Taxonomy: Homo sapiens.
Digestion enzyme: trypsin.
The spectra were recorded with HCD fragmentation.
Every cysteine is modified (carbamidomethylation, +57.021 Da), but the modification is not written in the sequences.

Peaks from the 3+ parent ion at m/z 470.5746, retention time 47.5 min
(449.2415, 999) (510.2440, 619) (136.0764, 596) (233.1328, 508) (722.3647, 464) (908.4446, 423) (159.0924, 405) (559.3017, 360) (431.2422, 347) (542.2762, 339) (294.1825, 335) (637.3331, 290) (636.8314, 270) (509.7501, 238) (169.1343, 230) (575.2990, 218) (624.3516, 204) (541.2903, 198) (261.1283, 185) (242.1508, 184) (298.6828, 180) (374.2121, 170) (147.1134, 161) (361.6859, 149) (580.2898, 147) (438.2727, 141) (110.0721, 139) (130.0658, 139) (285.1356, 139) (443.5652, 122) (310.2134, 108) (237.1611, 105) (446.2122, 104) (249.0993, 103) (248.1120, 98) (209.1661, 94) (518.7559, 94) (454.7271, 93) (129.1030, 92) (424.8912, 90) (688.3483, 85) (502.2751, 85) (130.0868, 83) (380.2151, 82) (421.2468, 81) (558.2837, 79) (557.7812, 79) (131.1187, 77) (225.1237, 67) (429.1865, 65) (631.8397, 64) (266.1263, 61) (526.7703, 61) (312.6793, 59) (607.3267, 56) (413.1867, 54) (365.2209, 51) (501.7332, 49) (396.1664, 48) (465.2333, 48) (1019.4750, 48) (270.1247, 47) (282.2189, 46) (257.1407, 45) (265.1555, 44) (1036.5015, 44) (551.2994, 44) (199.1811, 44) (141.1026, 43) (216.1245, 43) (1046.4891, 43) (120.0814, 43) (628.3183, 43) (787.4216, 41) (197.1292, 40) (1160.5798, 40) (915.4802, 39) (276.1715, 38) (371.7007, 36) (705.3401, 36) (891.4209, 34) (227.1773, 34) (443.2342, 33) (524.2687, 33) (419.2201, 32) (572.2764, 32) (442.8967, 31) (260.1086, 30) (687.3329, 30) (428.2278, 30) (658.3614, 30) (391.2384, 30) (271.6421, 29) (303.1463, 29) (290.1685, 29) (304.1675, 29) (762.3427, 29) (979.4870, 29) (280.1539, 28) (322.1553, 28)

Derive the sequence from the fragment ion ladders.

Precursor (3+) at m/z 470.5746: neutral mass 1408.702 Da.

Starting from water plus a proton (19.018), the y series reads from the C-terminus:
y1 147.1134: +128.0956 = K
y2 294.1825: +147.0691 = F
y3 431.2422: +137.0597 = H
y4 559.3017: +128.0595 = Q
y5 722.3647: +163.0630 = Y
y6 908.4446: +186.0799 = W
y7 1036.5015: +128.0569 = Q
Gap from the last y ion to MH+: 373.21 = a gap, left open

Beginning at a proton (1.007), read the b ions from the N-terminus:
b2 261.1283: +260.1210 = tentatively L/I + M(+15.99), or P + Y, order unknown
b3 374.2121: +113.0838 = L/I
b4 502.2751: +128.0630 = Q
b5 688.3483: +186.0732 = W

These singly charged ions give only part of the sequence: (260.1210 Da)LQWYQHFK. Each L may be isoleucine.

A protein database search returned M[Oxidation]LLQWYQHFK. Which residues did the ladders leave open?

M[Oxidation]L accounts for the 260.1210 gap (calc. 260.119).
The peptide's calculated mass is 1408.696 Da.

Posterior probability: 99%
Fragment annotation:
449.2415  p-CH4SO(3+)
510.2440  y7-NH3(2+)
136.0764  imm Y
233.1328  a2
722.3647  y5
908.4446  y6
159.0924  imm W
559.3017  y4
431.2422  y3
542.2762  y4-NH3
294.1825  y2
575.2990  y8(2+)
624.3516  b5-CH4SO
541.2903  y4-H2O
261.1283  b2
242.1508  internal-LQ
374.2121  b3
147.1134  y1
361.6859  y5(2+)
438.2727  b4-CH4SO
110.0721  imm H
285.1356  internal-HF
310.2134  b3-CH4SO
446.2122  y6-NH3(2+)
518.7559  y7(2+)
454.7271  y6(2+)
129.1030  y1-H2O
688.3483  b5
502.2751  b4
130.0868  y1-NH3
429.1865  internal-YQH
631.8397  y9(2+)
266.1263  internal-QH
1019.4750  y7-NH3
257.1407  internal-HF-CO
1036.5015  y7
199.1811  internal-LL-CO
216.1245  y3(2+)
120.0814  imm F
787.4216  b6-CH4SO
197.1292  b2-CH4SO
915.4802  b7-CH4SO
276.1715  y2-H2O
705.3401  y5-NH3
891.4209  y6-NH3
227.1773  internal-LL
428.2278  internal-LQW
271.6421  y4-NH3(2+)
280.1539  y4(2+)